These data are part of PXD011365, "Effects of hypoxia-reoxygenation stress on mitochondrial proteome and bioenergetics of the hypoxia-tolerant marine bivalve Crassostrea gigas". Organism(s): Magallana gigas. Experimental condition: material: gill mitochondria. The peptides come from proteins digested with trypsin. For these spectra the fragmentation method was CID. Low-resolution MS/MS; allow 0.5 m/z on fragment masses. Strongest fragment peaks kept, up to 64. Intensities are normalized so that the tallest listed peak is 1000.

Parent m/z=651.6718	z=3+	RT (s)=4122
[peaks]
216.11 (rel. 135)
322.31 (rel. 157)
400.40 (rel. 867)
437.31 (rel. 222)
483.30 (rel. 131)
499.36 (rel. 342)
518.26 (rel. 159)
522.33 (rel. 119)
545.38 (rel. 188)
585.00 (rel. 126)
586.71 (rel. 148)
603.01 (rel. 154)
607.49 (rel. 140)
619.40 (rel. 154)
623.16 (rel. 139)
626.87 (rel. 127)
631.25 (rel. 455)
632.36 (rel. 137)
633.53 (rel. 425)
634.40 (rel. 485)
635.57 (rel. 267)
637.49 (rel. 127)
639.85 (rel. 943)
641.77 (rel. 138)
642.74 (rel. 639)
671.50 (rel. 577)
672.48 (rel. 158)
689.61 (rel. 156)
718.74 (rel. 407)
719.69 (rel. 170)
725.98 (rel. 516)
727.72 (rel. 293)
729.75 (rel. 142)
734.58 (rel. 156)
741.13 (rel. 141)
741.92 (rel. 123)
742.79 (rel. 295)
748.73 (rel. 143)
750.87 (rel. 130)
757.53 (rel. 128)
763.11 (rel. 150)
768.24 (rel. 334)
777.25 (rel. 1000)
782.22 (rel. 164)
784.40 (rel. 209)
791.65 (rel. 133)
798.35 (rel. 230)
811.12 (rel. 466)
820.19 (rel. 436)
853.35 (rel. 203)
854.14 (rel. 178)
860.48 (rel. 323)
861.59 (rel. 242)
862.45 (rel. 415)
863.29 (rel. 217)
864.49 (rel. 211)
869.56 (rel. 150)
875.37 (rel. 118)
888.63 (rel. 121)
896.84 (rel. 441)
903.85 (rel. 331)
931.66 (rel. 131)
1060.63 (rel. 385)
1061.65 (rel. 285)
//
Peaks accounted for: 400.40 = y4 | 499.36 = y5 +V | 483.30 = y9(2+) | 820.19 = y15(2+) | 869.56 = y16(2+) +V | 216.11 = b2 +NT | 875.37 = b8 | 545.38 = b10(2+) +LT | 603.01 = b11(2+) +D | 727.72 = b13(2+) +SY | 777.25 = b14(2+) +V | 903.85 = b17(2+) +PGV | 637.49 = b12-H2O(2+)
Call: NTVLNGEFLTDSYVPGVK
Confidence: 0.90
Competing matches: none in contention
Modified residues: none
Calculated mass: 1951.9891 Da
Error: +2.3 ppm
Bond coverage: 9 of 17
Measured neutral mass: 1951.994 Da